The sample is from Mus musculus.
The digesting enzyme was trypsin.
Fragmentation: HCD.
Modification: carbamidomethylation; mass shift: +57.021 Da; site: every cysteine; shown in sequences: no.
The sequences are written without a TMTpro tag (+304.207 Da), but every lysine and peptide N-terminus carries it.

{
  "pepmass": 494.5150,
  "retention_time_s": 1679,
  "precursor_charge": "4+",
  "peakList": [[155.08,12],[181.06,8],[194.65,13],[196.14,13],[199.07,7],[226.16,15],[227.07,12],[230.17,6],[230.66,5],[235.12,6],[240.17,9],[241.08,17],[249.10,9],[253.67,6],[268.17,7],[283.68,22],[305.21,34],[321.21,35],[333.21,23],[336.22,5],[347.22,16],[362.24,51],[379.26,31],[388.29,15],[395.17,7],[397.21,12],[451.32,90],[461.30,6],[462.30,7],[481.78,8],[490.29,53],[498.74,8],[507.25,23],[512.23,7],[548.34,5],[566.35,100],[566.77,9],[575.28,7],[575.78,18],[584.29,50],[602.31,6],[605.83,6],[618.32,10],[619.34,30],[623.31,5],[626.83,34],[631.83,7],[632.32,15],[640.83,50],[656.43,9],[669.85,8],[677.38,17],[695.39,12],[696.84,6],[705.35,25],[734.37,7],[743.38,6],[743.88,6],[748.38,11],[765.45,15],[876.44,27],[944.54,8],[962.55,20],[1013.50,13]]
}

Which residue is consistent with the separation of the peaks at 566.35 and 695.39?
Observed difference: 129.04. Matching residue: glutamate (E). Residue mass: 129.04.

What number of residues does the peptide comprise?
12 amino acid residues.

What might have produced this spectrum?
GQEEQHPGLEDK (confidence 0.99)

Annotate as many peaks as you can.
| m/z | ion |
|---|---|
| 451.32 | y1 |
| 226.16 | y1 2+ |
| 566.35 | y2 |
| 283.68 | y2 2+ |
| 695.39 | y3 |
| 962.55 | y6 |
| 481.78 | y6 2+ |
| 743.38 | y10 2+ |
| 362.24 | b1 |
| 490.29 | b2 |
| 619.34 | b3 |
| 748.38 | b4 |
| 876.44 | b5 |
| 1013.50 | b6 |
| 507.25 | b6 2+ |
| 584.29 | b8 2+ |
| 640.83 | b9 2+ |
| 705.35 | b10 2+ |
| 548.34 | y2-H2O |
| 677.38 | y3-H2O |
| 944.54 | y6-H2O |
| 605.83 | y8-NH3 2+ |
| 669.85 | y9-H2O 2+ |
| 734.37 | y10-H2O 2+ |
| 602.31 | b3-NH3 |
| 498.74 | b6-NH3 2+ |
| 575.28 | b8-H2O 2+ |
| 575.78 | b8-NH3 2+ |
| 631.83 | b9-H2O 2+ |
| 632.32 | b9-NH3 2+ |
| 696.84 | b10-NH3 2+ |
| 462.30 | a2 |
| 155.08 | internal PG |
| 235.12 | internal HP |
| 268.17 | internal PGL |
| 395.17 | internal EQH |
| 397.21 | internal PGLE |
| 512.23 | internal PGLED |
| 305.21 | cleaved tag |
| 743.88 | y10 2+ isotope |